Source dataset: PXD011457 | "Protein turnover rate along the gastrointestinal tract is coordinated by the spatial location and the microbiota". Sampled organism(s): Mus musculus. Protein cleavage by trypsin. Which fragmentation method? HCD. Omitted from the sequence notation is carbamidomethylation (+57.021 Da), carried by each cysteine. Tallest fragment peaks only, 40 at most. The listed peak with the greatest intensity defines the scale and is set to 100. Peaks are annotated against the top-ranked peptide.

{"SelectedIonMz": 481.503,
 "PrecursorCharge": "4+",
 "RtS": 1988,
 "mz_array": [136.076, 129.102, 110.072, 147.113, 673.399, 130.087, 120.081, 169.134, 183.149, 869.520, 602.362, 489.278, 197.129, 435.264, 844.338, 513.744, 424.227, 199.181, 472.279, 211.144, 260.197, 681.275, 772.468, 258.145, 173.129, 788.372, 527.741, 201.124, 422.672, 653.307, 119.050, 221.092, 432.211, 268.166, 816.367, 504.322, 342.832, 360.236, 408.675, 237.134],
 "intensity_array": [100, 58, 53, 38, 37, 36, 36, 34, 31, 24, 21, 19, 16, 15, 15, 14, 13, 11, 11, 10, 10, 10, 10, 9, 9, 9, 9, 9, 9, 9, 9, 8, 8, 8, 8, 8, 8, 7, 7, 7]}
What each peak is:
147.113 → y1+
360.236 → y3+
489.278 → y4+
602.362 → y5+
673.399 → y6+
772.468 → y7+
869.520 → y8+
435.264 → y8++
221.092 → b2+
844.338 → b7+
422.672 → b7++
527.741 → b9++
129.102 → y1-H2O+
130.087 → y1-NH3+
169.134 → int. PV-CO
183.149 → int. PL-CO
197.129 → int. PV
211.144 → int. PL
268.166 → int. PVA
110.072 → imm. H
136.076 → imm. Y
Rank 1: YGAHN(deam)YHPLPVALERGK, fairly high, 90%
Theoretical neutral mass: 1921.9799 Da
Backbone bonds with an ion: 9 of 16
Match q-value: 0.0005
Protein match: Ornithine aminotransferase, mitochondrial (Oat, P29758)